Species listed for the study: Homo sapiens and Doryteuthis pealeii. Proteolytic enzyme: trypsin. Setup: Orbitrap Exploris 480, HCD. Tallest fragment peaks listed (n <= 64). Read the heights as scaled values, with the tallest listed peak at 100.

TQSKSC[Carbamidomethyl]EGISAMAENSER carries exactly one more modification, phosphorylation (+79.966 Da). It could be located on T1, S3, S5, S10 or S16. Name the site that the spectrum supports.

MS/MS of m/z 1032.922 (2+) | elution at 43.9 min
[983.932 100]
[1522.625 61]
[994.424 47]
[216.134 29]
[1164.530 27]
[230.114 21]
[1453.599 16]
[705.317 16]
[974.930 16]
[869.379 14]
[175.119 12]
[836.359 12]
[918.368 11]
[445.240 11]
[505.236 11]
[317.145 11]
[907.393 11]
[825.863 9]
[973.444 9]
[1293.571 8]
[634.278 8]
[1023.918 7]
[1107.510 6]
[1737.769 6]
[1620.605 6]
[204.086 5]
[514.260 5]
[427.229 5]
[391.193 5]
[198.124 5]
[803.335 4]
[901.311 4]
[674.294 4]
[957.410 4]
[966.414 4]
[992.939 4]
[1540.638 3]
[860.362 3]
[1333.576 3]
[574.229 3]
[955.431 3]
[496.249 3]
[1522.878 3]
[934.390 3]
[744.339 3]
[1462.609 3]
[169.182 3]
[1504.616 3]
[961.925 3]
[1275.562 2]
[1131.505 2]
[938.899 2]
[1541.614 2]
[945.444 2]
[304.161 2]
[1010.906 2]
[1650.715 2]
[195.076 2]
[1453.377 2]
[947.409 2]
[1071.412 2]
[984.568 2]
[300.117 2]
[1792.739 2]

The site of modification is S5; the peptide is TQSKS[Phospho]C[Carbamidomethyl]EGISAMAENSER. Putting the modification on S5 matches b3 at 317.145, b4 at 445.240 and y14 at 1620.605; putting it on S3 does not. Compatible with b2 at 230.114, b4 at 445.240 and y16 2+ at 918.368: S5. Not compatible: T1. Compatible with y9 at 994.424, y11 at 1164.530 and y13 at 1453.599: S5. Not compatible: S10.

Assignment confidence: very strong, 99%
Fragment annotation:
y1	175.119
int. SK-H2O	198.124
int. SK	216.134
b2	230.114
b3-NH3	300.117
y2	304.161
b3	317.145
y3	391.193
b4-H2O	427.229
b4	445.240
y4	505.236
b5-H3PO4	514.260
y5	634.278
b6-H3PO4	674.294
y6	705.317
b7-H3PO4	803.335
y15-H3PO4 2+	825.863
y7	836.359
b8-H3PO4	860.362
y16-H3PO4 2+	869.379
b7	901.311
y8	907.393
y16 2+	918.368
b9-H3PO4	973.444
precursor-H3PO4 2+	983.932
y9	994.424
precursor-H2O 2+	1023.918
b9	1071.412
y10	1107.510
b11-H3PO4	1131.505
y11	1164.530
y12-H2O	1275.562
y12	1293.571
b13-H3PO4	1333.576
y13	1453.599
y14-H3PO4	1522.625
y14	1620.605
y15-H3PO4	1650.715
b17-H3PO4	1792.739